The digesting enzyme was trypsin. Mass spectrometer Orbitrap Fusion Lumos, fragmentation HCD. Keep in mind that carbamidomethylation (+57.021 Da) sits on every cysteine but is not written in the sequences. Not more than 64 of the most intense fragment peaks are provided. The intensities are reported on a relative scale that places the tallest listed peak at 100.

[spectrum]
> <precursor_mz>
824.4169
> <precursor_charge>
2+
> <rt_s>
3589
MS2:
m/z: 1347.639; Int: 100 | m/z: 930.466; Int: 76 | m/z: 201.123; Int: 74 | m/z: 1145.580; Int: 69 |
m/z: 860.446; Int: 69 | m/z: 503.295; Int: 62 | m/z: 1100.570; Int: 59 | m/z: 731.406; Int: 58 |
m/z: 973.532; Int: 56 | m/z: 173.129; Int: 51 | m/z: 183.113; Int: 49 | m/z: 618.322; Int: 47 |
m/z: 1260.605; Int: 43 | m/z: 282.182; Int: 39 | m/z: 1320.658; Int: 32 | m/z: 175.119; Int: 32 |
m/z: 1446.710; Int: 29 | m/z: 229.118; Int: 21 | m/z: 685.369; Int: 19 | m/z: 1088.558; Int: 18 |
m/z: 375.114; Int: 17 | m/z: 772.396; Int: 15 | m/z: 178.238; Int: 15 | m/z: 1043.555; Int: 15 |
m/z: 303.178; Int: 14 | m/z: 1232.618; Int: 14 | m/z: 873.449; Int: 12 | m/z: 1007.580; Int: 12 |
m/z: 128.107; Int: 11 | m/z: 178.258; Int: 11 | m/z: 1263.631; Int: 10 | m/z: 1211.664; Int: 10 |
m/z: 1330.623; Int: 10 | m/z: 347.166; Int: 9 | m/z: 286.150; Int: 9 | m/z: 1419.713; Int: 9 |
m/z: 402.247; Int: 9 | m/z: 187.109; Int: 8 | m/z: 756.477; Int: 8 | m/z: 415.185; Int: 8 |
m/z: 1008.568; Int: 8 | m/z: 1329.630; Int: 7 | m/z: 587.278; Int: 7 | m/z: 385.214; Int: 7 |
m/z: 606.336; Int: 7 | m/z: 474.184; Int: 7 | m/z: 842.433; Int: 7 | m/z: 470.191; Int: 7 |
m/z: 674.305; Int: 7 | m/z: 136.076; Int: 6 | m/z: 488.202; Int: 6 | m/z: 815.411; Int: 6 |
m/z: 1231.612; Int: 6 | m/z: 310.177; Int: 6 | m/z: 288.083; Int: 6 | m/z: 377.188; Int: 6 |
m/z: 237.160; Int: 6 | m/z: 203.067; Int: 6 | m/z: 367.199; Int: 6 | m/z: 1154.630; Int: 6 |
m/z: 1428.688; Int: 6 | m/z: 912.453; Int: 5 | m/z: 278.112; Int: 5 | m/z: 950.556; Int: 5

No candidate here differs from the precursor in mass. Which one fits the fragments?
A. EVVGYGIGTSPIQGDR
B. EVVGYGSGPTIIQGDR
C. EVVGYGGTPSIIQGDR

A, peptide EVVGYGIGTSPIQGDR. Matched b and y ions stand at 13 for A, 9 for B and 9 for C.

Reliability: probable, 90%
Assignments: 136.076 [imm(Y)]; 175.119 [y(1)]; 201.123 [a(2)]; 229.118 [b(2)]; 278.112 [int. GYG]; 310.177 [b(3)-H2O]; 347.166 [y(3)]; 367.199 [b(4)-H2O]; 385.214 [b(4)]; 587.278 [b(6)-H2O]; 685.369 [y(6)]; 772.396 [y(7)]; 815.411 [prec-H2O++]; 873.449 [y(8)]; 912.453 [y(9)-H2O]; 930.466 [y(9)]; 1043.555 [y(10)]; 1100.570 [y(11)]; 1263.631 [y(12)]; 1320.658 [y(13)]; 1419.713 [y(14)]